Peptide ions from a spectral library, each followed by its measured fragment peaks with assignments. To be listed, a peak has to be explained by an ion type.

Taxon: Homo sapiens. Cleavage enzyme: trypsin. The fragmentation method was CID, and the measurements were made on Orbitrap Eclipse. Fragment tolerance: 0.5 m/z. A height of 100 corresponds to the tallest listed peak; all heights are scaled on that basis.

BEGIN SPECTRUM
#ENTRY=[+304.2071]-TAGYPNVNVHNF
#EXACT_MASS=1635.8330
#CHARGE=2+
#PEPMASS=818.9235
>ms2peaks
peak 417.2 / 23 y3
peak 679.4 / 57 b10 2+ or b4-H2O
peak 697.4 / 41 b4
peak 736.6 / 100 b11 2+
peak 940.4 / 14 y8
peak 1007.4 / 20 b7
peak 1121.5 / 19 b8
peak 1220.6 / 70 b9
peak 1221.6 / 21 b9 iso1
END SPECTRUM
How sure: high

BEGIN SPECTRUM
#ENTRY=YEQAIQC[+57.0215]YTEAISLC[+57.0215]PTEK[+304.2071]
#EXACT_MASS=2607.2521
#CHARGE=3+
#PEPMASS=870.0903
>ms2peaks
peak 389.8 / 25 y4 2+
peak 451.3 / 24 y1
peak 469.8 / 44 y5 2+
peak 560.9 / 7 y7-H2O 2+
peak 569.9 / 59 y7 2+
peak 580.4 / 10 y2
peak 605.3 / 12 b5
peak 626.5 / 10 y8 2+
peak 661.7 / 10 y9 2+
peak 679.4 / 15 b11 2+
peak 681.4 / 7 y3
peak 726.5 / 9 y10 2+
peak 733.3 / 9 b6
peak 736.0 / 28 b12 2+
peak 760.4 / 10 y4-H2O
peak 770.6 / 32 b13-H2O 2+
peak 778.4 / 100 y4
peak 827.0 / 59 b14-H2O 2+
peak 836.0 / 7 b14 2+
peak 916.2 / 15 b15 2+
peak 938.5 / 46 y5
peak 939.5 / 19 y5 iso1
peak 1002.7 / 20 y14 2+
peak 1138.5 / 15 y7
peak 1286.5 / 7 b10
peak 1287.4 / 6 b10 iso1
peak 1357.5 / 8 b11
peak 1358.5 / 6 b11 iso1
peak 1470.6 / 44 b12
peak 1471.6 / 32 b12 iso1
peak 1670.7 / 9 b14
peak 1671.7 / 6 b14 iso1
peak 1830.7 / 7 b15
END SPECTRUM
How sure: high